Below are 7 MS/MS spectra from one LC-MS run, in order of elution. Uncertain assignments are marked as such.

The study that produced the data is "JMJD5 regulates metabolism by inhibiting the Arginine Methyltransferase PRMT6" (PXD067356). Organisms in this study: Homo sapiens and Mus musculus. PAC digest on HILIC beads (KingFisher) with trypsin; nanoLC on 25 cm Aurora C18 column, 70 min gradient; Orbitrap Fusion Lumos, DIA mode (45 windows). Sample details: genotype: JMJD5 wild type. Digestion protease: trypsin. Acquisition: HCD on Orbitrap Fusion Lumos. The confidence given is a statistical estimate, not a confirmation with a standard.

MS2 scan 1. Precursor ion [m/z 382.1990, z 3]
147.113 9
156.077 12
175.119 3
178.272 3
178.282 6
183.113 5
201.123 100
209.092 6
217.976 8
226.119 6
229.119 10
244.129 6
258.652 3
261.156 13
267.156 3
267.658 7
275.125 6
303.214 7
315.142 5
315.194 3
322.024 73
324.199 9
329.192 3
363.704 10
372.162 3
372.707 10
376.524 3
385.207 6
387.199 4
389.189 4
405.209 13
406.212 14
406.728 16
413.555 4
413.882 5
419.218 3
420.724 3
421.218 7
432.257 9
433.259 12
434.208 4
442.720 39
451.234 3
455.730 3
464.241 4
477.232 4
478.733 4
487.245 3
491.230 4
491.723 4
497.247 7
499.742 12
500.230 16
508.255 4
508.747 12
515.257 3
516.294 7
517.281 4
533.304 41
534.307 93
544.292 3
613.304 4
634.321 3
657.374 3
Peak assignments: 147.113 [y1+], 244.129 [y2-NH3+], 261.156 [y2+], 315.142 [b2+], 372.162 [b3+], 376.524 [parent-NH3+++], 385.207 [b6++], 434.208 [b7-NH3++], 442.720 [b7++], 491.230 [b8-NH3++], 499.742 [b8++], 515.257 [y4-NH3+], 613.304 [b5+]
Proposed sequence: [+43.0058]-DRGQIRDNK
Confidence: likely, 75%

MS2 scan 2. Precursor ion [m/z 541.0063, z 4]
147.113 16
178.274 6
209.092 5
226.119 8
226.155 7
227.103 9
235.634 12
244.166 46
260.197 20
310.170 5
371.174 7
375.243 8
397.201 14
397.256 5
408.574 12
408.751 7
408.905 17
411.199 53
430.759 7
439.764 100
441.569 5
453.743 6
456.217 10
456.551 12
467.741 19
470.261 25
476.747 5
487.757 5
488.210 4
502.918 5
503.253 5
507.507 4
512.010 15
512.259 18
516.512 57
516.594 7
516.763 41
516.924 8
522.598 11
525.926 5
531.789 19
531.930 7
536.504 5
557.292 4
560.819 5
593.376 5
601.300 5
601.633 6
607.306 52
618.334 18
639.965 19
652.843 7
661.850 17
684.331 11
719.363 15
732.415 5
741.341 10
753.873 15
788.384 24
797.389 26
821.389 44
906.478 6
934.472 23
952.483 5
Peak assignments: 147.113 [y1+], 226.119 [b2-H2O+], 226.155 [y2-H2O+], 227.103 [b2-NH3+], 235.634 [y4++], 244.166 [y2+], 371.174 [y7-H3PO4++], 441.569 [b13+++], 470.261 [y4+], 516.512 [parent-H3PO4++++], 516.763 [parent-H3PO4++++ 13C], 536.504 [parent-H2O++++], 557.292 [y5+], 618.334 [b12++], 652.843 [b13-H2O++], 661.850 [b13++], 719.363 [b14++], 741.341 [y7-H3PO4+], 753.873 [b15-H3PO4++], 797.389 [b16-H3PO4++]
Proposed sequence: DKPRAAPRAQSGSDS[+79.9663]SPEPK
Confidence: likely, 80%
Lower-ranked matches: DKPRAAPRAQSGSDSS[+79.9663]PEPK, unlikely, 5%
The peaks do not settle the modification site.

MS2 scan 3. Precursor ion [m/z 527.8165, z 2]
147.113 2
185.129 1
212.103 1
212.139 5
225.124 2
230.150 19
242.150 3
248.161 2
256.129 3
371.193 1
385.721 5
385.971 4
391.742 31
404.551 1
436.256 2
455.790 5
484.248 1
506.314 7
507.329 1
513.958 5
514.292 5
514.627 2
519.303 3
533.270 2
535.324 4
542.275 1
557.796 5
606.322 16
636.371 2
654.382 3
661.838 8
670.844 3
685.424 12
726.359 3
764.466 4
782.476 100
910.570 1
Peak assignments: 147.113 [y1+], 230.150 [y2-H2O+], 242.150 [int. LQ], 248.161 [y2+], 256.129 [b2-NH3+], 391.742 [y7++], 436.256 [int. PPLQ], 455.790 [y8++], 519.303 [parent-NH3++], 535.324 [int. PPLQV], 636.371 [int. PPLQVT], 685.424 [y6+], 764.466 [y7-H2O+], 782.476 [y7+], 910.570 [y8+]
Proposed sequence: [+43.0058]-TKPPLQVTK
Confidence: probable, 90%
Explained intensity: 70%

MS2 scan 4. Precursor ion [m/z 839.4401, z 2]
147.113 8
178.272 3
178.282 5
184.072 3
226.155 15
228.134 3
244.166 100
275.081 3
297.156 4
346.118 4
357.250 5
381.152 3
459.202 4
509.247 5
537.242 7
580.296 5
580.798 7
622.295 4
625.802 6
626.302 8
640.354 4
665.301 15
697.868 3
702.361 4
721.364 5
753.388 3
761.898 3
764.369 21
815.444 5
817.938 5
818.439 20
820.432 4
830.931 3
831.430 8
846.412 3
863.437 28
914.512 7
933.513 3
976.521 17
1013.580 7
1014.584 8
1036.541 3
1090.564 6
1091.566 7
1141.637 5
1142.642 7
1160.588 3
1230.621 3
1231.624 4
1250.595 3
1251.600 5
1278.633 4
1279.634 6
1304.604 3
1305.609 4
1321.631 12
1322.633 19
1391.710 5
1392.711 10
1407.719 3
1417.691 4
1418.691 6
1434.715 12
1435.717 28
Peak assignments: 147.113 [y1+], 226.155 [y2-H2O+], 228.134 [int. QV], 244.166 [y2+], 275.081 [int. NC[+57.0215]], 346.118 [int. NC[+57.0215]A], 357.250 [y3+], 381.152 [int. QDH], 459.202 [int. INC[+57.0215]A], 509.247 [a4+], 537.242 [b4+], 625.802 [b10++], 626.302 [b10++ 13C], 665.301 [b5+], 702.361 [y6+], 764.369 [b6+], 815.444 [y7+], 830.931 [parent-NH3++], 846.412 [b7-NH3+], 863.437 [b7+], 914.512 [y8+], 976.521 [b8+], 1013.580 [y9+], 1014.584 [y9+ 13C], 1090.564 [b9+], 1091.566 [b9+ 13C], 1141.637 [y10+], 1250.595 [b10+], 1251.600 [b10+ 13C], 1304.604 [b11-NH3+], 1305.609 [b11-NH3+ 13C], 1321.631 [b11+], 1322.633 [b11+ 13C], 1417.691 [b12-NH3+], 1418.691 [b12-NH3+ 13C], 1434.715 [b12+]
Proposed sequence: [+43.0058]-IQDHQVVINC[+57.0215]AIPK
Confidence: likely, 80%

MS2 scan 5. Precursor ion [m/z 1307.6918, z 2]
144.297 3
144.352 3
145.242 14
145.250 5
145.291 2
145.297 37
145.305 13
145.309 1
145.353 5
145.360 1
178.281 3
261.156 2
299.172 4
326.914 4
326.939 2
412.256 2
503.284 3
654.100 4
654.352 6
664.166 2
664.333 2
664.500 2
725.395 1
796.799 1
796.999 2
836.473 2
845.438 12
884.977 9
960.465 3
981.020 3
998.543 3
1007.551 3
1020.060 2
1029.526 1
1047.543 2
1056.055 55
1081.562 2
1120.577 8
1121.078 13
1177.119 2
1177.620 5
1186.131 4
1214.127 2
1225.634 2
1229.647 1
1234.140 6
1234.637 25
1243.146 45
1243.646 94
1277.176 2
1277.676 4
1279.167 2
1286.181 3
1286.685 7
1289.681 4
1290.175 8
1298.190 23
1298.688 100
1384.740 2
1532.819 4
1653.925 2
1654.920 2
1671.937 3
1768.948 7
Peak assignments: 261.156 [y2+], 299.172 [b3+], 412.256 [b4+], 503.284 [y4+], 654.352 [b6+], 725.395 [b7+], 845.438 [y7+], 884.977 [b16++], 960.465 [y8+], 998.543 [b18++], 1047.543 [b19-NH3++], 1056.055 [b19++], 1081.562 [b11+], 1120.577 [b20++], 1121.078 [b20++ 13C], 1177.119 [b21++], 1177.620 [b21++ 13C], 1225.634 [b22-NH3++], 1229.647 [y10+], 1234.140 [b22++], 1234.637 [b22++ 13C], 1298.190 [parent-H2O++], 1298.688 [parent-NH3++], 1384.740 [b13+], 1532.819 [y12+], 1653.925 [b15+], 1654.920 [b15+ 13C], 1768.948 [b16+]
Proposed sequence: VAQIQNAGLGEFRIRDLNDEINK at M+1
Confidence: confident, 99%
Explained intensity: 51%

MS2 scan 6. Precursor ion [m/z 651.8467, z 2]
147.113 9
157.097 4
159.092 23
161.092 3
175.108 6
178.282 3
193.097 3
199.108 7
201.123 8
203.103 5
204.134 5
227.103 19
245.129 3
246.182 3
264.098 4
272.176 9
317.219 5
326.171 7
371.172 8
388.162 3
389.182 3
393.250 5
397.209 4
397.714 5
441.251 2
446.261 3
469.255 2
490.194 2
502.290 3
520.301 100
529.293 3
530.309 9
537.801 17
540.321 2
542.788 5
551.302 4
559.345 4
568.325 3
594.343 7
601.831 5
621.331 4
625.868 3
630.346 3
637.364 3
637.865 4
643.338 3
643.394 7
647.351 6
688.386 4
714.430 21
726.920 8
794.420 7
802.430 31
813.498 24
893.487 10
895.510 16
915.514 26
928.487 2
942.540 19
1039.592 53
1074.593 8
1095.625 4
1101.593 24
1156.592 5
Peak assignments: 147.113 [y1+], 199.108 [int. PE-CO], 227.103 [int. PE], 246.182 [y2+], 264.098 [b2+], 326.171 [int. PEV], 393.250 [y3+], 397.209 [int. PEVA], 469.255 [int. ALHF], 490.194 [b4+], 520.301 [y9++], 530.309 [y4+], 601.831 [y10++], 643.338 [parent-NH3++], 643.394 [y5+], 647.351 [int. PEVALH], 714.430 [y6+], 813.498 [y7+], 942.540 [y8+], 1039.592 [y9+]
Proposed sequence: [+43.0058]-GYPEVALHFVK
Confidence: probable, 85%
Explained intensity: 50%

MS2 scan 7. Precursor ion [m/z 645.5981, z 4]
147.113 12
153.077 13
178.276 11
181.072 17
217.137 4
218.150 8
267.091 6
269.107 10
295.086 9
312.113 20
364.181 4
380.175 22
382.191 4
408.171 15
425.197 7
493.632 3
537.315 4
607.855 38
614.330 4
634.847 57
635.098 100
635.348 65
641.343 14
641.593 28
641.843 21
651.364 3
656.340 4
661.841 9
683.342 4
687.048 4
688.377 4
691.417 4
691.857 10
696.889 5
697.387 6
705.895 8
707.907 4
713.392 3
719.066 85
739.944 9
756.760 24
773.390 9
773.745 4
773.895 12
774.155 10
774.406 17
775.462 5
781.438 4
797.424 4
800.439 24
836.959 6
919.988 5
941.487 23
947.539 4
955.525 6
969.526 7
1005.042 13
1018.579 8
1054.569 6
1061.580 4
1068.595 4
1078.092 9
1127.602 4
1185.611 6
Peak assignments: 147.113 [y1+], 153.077 [a1+], 181.072 [b1+], 218.150 [y2+], 312.113 [b2+], 425.197 [b3+], 607.855 [y11++], 641.343 [parent-NH3++++], 641.593 [parent-NH3++++ 13C], 641.843 [parent-NH3++++ 13C2], 683.342 [b12++], 719.066 [y20+++], 756.760 [y21+++], 800.439 [y22+++], 947.539 [y8+], 1018.579 [y9+], 1078.092 [y20++]
Proposed sequence: [+43.0058]-HMLPTVLRMAGDPVANVRFNVAK
Confidence: unlikely, 35%